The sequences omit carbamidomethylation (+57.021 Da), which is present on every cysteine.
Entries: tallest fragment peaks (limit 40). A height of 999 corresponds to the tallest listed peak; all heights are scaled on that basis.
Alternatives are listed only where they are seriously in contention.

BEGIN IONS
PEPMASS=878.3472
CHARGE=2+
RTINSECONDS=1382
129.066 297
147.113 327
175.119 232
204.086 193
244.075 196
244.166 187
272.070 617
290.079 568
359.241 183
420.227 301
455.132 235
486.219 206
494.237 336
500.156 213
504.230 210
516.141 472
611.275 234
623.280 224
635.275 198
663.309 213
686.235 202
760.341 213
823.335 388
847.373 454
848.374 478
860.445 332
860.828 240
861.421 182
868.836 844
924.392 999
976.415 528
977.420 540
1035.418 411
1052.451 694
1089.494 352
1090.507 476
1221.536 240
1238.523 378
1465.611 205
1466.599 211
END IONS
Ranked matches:
  ECNNWQTCNECIK: 0.99
Chemical formula: C69H106N22O26S3
Precursor mass error: -0.7 ppm
Share of listed intensity explained: 39%
Backbone bonds with an ion: 8 of 12
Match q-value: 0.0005
Source protein: Integrin beta (PSYICH_LOCUS2366, A0A9P0G808)
Location: 23-35
Precursor neutral mass: 1754.680 Da
Order taken from the database: E1-C2, N9-E10, C11-I12
Peak assignments: 147.113 y1 | 272.070 b2-H2O | 290.079 b2 | 420.227 y3 | 500.156 b4-H2O | 663.309 y5 | 686.235 b5-H2O | 823.335 y6 | 924.392 y7 | 1035.418 y8-NH3 | 1052.451 y8 | 1238.523 y9 | 1466.599 y11

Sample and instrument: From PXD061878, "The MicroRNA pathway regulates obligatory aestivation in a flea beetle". The origin of the sample is Psylliodes chrysocephalus. The protein sample was treated with trypsin for digestion. The mass spectrometer used was Q Exactive, with HCD as the fragmentation method.